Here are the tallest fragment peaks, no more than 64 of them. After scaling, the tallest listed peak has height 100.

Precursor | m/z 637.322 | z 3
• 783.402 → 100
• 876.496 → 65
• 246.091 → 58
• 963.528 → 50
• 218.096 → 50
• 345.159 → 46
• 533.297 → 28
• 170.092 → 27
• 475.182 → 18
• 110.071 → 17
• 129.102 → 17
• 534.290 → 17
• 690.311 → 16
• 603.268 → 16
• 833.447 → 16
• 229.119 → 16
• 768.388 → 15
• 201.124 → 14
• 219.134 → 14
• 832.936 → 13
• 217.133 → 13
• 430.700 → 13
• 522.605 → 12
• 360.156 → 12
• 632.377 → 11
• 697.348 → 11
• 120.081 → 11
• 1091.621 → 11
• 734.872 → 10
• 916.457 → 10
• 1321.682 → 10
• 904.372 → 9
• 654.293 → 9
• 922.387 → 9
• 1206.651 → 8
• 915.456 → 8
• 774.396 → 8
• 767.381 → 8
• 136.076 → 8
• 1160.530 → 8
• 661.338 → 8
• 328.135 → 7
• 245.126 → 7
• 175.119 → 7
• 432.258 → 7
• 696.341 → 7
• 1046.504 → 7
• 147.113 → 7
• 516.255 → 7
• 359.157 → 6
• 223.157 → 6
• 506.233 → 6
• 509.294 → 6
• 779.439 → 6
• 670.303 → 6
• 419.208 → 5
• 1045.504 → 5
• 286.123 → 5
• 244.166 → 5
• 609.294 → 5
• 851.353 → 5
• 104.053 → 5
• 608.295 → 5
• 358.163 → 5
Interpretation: NMVPFDDKSPFVTSGIR [0.99]
Modifications: none
Calculated mass: 1908.9404 Da
Share of listed intensity explained: 62%
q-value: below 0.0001
Species: Cellulophaga lytica
Neutral mass: 1908.944 Da
Order not fixed by the main ion series: N1-M2, S14-I16
Ions assigned:
• 783.402 → 100 [y14++]
• 876.496 → 65 [y8]
• 246.091 → 58 [b2]
• 963.528 → 50 [y9]
• 218.096 → 50 [a2]
• 345.159 → 46 [b3]
• 533.297 → 28 [y5]
• 170.092 → 27 [?]
• 475.182 → 18 [int(PFDD)]
• 110.071 → 17 [?]
• 129.102 → 17 [?]
• 534.290 → 17 [?]
• 690.311 → 16 [int(PFDDKS)]
• 603.268 → 16 [?]
• 833.447 → 16 [?]
• 229.119 → 16 [?]
• 768.388 → 15 [?]
• 201.124 → 14 [int(VT)]
• 219.134 → 14 [?]
• 832.936 → 13 [y15++]
• 217.133 → 13 [?]
• 430.700 → 13 [?]
• 522.605 → 12 [y14+++]
• 360.156 → 12 [int(PFD)]
• 632.377 → 11 [y6]
• 697.348 → 11 [?]
• 120.081 → 11 [Imm-F]
• 1091.621 → 11 [y10]
• 734.872 → 10 [y13++]
• 916.457 → 10 [?]
• 1321.682 → 10 [y12]
• 904.372 → 9 [?]
• 654.293 → 9 [?]
• 922.387 → 9 [?]
• 1206.651 → 8 [y11]
• 915.456 → 8 [?]
• 774.396 → 8 [y14-H2O++]
• 767.381 → 8 [?]
• 136.076 → 8 [?]
• 1160.530 → 8 [?]
• 661.338 → 8 [y12++]
• 328.135 → 7 [b3-NH3]
• 245.126 → 7 [?]
• 175.119 → 7 [y1]
• 432.258 → 7 [y4]
• 696.341 → 7 [?]
• 1046.504 → 7 [?]
• 147.113 → 7 [?]
• 516.255 → 7 [?]
• 359.157 → 6 [int(DDK)]
• 223.157 → 6 [?]
• 506.233 → 6 [?]
• 509.294 → 6 [?]
• 779.439 → 6 [y7]
• 670.303 → 6 [?]
• 419.208 → 5 [?]
• 1045.504 → 5 [?]
• 286.123 → 5 [?]
• 244.166 → 5 [?]
• 609.294 → 5 [?]
• 851.353 → 5 [?]
• 104.053 → 5 [Imm-M]
• 608.295 → 5 [?]
• 358.163 → 5 [?]

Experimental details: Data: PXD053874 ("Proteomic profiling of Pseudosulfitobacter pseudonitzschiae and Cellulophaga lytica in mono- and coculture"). The study's record names Cellulophaga lytica and Pseudosulfitobacter pseudonitzschiae. Sample details: material: cells from agar colonies; medium: RMAR agar (1.2% agar). The digest was prepared with trypsin. MS2 spectra: HCD, acquired on Orbitrap Exploris 480.